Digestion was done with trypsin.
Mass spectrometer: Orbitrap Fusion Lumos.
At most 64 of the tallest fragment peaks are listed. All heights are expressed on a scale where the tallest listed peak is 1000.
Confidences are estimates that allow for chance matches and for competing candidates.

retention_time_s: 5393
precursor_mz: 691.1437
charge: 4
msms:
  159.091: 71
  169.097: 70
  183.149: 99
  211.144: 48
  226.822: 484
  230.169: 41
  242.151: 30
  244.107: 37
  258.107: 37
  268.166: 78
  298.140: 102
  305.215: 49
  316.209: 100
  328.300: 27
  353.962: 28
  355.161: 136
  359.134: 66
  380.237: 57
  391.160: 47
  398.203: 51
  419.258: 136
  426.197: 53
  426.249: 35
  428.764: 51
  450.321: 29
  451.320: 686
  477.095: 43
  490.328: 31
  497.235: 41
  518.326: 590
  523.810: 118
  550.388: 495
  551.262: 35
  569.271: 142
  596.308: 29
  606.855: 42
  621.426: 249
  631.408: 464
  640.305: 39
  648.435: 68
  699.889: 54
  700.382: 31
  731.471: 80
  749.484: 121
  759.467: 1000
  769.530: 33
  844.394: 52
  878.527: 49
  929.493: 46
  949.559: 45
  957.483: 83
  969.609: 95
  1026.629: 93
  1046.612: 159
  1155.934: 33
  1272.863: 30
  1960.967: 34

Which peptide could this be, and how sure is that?
(tmtpro)-NVLQPIGWDAFGLPAEGAAVK(tmtpro), 0.99

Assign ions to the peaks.
y_1 451.320, y_2 550.388, y_3 621.426, y_5 749.484, y_6 878.527, y_7 949.559, y_8 1046.612, y_8 2+ 523.810, b_1 419.258, b_2 518.326, b_3 631.408, b_4 759.467, b_6 969.609, b_7 1026.629, a_2 490.328, a_4 731.471, internal PA 169.097, internal PI-CO 183.149, internal PI 211.144, internal LQ 242.151, internal GW 244.107, internal AEG 258.107, internal PIG 268.166, internal PAE 298.140, internal PAEG 355.161, internal GWD 359.134, internal DAFG 391.160, internal PAEGA 426.197, internal PAEGAA 497.235, internal PIGWD 569.271, internal PIGWDA 640.305, imm(W) 159.091, cleaved tag 305.215

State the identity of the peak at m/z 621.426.
m/z 621.426 is due to y_3, that is, the last 3 residues (AVK), charge 1+.